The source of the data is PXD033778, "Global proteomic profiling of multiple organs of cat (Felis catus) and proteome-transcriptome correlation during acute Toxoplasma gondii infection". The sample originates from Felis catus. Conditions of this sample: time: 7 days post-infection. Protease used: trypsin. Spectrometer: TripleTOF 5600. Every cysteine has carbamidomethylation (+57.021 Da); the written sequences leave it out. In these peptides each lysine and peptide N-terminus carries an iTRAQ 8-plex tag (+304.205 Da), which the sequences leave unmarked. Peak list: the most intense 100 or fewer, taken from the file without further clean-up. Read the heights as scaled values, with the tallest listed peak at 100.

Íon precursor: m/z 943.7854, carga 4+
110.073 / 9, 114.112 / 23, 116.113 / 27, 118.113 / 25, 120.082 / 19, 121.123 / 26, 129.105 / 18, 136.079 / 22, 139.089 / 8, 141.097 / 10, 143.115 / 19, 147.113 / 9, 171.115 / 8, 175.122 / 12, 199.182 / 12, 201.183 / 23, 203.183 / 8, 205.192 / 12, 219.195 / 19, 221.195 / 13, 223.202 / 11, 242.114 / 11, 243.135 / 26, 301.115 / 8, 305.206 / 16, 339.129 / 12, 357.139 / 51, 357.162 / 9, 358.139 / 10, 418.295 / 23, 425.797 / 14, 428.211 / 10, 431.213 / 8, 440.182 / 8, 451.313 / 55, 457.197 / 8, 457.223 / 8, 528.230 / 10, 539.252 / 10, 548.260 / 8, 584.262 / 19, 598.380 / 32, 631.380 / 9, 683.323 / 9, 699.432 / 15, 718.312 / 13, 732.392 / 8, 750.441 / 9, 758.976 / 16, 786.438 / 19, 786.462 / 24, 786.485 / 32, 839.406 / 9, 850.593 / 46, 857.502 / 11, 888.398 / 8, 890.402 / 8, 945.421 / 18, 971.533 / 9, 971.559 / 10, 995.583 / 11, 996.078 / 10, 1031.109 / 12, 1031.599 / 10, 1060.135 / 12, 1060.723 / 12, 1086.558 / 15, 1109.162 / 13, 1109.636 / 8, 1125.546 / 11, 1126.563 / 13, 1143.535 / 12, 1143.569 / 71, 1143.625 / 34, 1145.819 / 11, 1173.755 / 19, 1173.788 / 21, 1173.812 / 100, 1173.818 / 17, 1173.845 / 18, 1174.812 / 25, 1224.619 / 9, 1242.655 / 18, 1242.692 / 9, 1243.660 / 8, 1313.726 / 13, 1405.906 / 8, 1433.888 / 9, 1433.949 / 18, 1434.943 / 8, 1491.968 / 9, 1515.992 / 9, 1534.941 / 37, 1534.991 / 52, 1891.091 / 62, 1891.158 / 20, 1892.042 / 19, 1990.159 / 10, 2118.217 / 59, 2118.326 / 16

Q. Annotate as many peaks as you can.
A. 114.112 reporter ion, 116.113 reporter ion, 118.113 reporter ion, 242.114 internal PGS, 301.115 internal DNA, 357.139 internal PGSD, 358.139 internal PGSD 13C, 418.295 b1, 425.797 b2 2+, 451.313 y1, 598.380 y2, 699.432 y3, 758.976 b8-H2O 2+, 786.462 y4, 850.593 b2, 857.502 y5, 971.559 y6, 995.583 b13 2+, 996.078 b13 2+ 13C, 1031.109 b14 2+, 1060.723 b4, 1086.558 y7, 1109.162 b16 2+, 1126.563 y8-NH3, 1143.569 y8, 1145.819 a5, 1173.818 b5, 1242.655 y9, 1243.660 y9 13C, 1313.726 y10, 1433.949 b7, 1434.943 b7 13C, 1534.991 b8, 1891.091 b12, 1990.159 b13, 2118.217 b15

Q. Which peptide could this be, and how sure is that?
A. IKPLLPYTPGSDVAGVIEAVGDNASTFK
Confidence in the match: 99%

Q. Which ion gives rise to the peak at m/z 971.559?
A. The peak at m/z 971.559 is assigned to y6, which represents the last 6 residues (NASTFK), charge 1+.